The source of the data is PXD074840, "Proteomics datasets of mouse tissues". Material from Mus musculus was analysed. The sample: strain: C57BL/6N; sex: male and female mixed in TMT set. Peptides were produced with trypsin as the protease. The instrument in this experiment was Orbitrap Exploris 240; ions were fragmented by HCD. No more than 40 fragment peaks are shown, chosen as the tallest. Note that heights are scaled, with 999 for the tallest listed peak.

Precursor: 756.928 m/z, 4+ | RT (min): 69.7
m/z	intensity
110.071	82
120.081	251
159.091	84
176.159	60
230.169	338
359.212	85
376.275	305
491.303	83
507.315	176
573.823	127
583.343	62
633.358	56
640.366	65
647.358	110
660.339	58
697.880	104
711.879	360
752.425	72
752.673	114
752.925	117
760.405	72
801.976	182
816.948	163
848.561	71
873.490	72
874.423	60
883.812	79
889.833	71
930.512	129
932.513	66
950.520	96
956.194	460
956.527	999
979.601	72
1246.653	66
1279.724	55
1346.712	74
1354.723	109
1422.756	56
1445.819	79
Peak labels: b8^2 at 711.879, cleaved tag at 230.169, y1 at 376.275, imm(F) at 120.081, y9^2 at 801.976, b10^2 at 816.948, b12^2 at 930.512, b6^2 at 573.823, precursor-17^4 M+1 at 752.925, precursor-17^4 at 752.673, b7^2 at 647.358, b1 at 359.212, imm(W) at 159.091, y2 at 491.303, b16^3 at 883.812, precursor-18^4 at 752.425, y4 at 979.601, b11^2 at 873.490, b9^2 at 760.405, y3 at 848.561, y6^2 at 640.366, y5^2 at 583.343, b4 at 660.339, b8 at 1422.756, y6 at 1279.724
Top candidate: [+229.1629]-EATEK[+229.1629]EFEPLLNWMK[+229.1629]DK[+229.1629], confident
Modified residues: a TMT 6/10/11-plex tag on the N-terminus, a TMT 6/10/11-plex tag on K5, a TMT 6/10/11-plex tag on K15 and a TMT 6/10/11-plex tag on K17
Chemical formula: C127[13C]16H226N26[15N]4O38S
Calculated monoisotopic mass: 3023.6813 Da
Matched intensity: 55%
Backbone bonds with an ion: 13 of 16
Protein match: Endoplasmin (Hsp90b1, P08113)
Measured neutral mass: 3023.683 Da
Order not fixed by the main ion series: A2-E4, K5-E6